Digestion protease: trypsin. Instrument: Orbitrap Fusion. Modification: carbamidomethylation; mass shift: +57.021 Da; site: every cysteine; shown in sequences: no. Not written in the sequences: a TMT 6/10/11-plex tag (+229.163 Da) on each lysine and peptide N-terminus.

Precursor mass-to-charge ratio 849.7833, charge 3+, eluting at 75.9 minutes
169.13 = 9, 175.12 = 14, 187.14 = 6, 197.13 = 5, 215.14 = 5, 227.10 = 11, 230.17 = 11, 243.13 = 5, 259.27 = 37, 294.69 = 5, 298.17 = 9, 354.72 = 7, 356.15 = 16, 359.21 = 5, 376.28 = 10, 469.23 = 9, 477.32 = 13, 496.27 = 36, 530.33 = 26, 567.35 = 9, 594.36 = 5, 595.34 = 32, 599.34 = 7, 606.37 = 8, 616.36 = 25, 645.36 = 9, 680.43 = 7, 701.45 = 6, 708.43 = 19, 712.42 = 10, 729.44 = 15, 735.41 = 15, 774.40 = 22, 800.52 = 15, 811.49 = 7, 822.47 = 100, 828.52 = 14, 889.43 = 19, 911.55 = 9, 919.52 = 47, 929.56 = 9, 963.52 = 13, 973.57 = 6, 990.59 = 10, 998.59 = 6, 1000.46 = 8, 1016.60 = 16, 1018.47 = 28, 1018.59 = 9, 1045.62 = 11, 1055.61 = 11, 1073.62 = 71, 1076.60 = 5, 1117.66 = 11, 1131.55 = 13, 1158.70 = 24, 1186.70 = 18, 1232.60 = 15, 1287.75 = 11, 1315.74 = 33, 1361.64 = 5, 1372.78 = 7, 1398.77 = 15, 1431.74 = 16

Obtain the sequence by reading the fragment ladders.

From precursor m/z 849.7833 and charge 3+, the neutral mass comes to 2546.328 Da.

The y series is read from the C-terminus and starts from water plus a proton (19.018):
y1 175.12: +156.10 = R
y? 530.33: +355.21 = a gap that this step does not resolve
y? 645.36: +115.03 = D
y? 774.40: +129.04 = E
y? 889.43: +115.03 = D
y? 1018.47: +129.04 = E
y? 1131.55: +113.08 = L/I
y? 1232.60: +101.05 = T
y? 1361.64: +129.04 = E
From the final y ion to the whole peptide (MH+): 1185.70 = a gap that this step does not resolve

In the b series, reading runs from the N-terminus and begins at a proton (1.007):
b? 616.36: +615.35 = a gap that this step does not resolve
b? 729.44: +113.08 = L/I
b? 828.52: +99.08 = V
b? 929.56: +101.04 = T
b? 1016.60: +87.04 = S
b? 1073.62: +57.02 = G
b? 1186.70: +113.08 = L/I
b? 1315.74: +129.04 = E

Reading, N- to C-terminus: (615.35 Da)LVTSGLETLEDED(355.21 Da)R (unresolved stretches are given as masses). L is written for L/I.

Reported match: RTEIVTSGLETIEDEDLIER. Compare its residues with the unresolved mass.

615.35 = [TMT6plex]-RTE (calculated 615.354)
355.21 = LIE (calculated 355.211)
Calculated mass 2546.328 Da; observed 2546.328 Da.

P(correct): 99%
Peak assignments:
ion	m/z
b8	1073.62
b10	1315.74
y8	1018.47
y4	530.33
b3	616.36
a9	1158.70
y6	774.40
y7	889.43
b9	1186.70
b7	1016.60
a5	800.52
b11-H2O	1398.77
y10	1232.60
b4	729.44
y1	175.12
b5	828.52
y9	1131.55
a10	1287.75
b8-H2O	1055.61
intact tag	230.17
a8	1045.62
b4-NH3	712.42
b6-H2O	911.55
y5	645.36
b6	929.56
y8-H2O	1000.46
b3-NH3	599.34
b5-NH3	811.49
internal TI-CO	187.14
a4	701.45
b7-H2O	998.59
internal TI-H2O	197.13
internal EI	243.13
y11	1361.64
internal TI	215.14
Looks chimeric with: EHVINPVVPEELIDEETK, charge 3, m/z 850.13; its peaks: y1 376.28, y2 477.32, b2 496.27, b3 595.34, y3 606.37, b4 708.43, y4 735.41, b5 822.47, b6 919.52, y6 963.52, b7 1018.59, y7 1076.60, b8 1117.66, y10 1431.74